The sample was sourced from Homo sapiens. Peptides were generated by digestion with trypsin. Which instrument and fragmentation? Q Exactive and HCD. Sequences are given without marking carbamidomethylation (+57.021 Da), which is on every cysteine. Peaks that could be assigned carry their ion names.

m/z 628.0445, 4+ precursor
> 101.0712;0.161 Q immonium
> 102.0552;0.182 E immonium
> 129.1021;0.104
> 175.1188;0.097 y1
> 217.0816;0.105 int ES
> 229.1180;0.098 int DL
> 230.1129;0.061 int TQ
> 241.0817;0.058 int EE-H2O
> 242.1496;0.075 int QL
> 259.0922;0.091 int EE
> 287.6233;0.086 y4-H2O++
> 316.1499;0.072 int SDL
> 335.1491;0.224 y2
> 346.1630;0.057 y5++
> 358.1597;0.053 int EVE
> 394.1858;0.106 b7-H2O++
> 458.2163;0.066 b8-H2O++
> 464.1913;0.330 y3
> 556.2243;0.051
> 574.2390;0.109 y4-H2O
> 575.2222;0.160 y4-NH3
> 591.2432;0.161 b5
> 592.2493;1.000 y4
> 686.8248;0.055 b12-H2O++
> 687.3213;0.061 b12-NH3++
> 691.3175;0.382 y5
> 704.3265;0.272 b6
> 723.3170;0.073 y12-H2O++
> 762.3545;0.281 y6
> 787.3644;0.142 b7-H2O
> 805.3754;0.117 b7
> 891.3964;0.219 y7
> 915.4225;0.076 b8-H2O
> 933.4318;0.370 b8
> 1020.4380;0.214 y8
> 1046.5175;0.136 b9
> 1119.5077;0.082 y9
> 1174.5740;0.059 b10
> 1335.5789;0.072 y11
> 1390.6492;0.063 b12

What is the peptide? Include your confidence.
KMESDLTQLQSEVEEAVQECR
Confidence: 99%

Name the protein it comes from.
Myosin-6 (MYH6, P13533), residues 1731 to 1751.

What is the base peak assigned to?
m/z 592.2493 is identified as y4, representing the last 4 residues (QECR), charge 1+.

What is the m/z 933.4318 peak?
m/z 933.4318 is due to b8, that is, the first 8 residues (KMESDLTQ), charge 1+.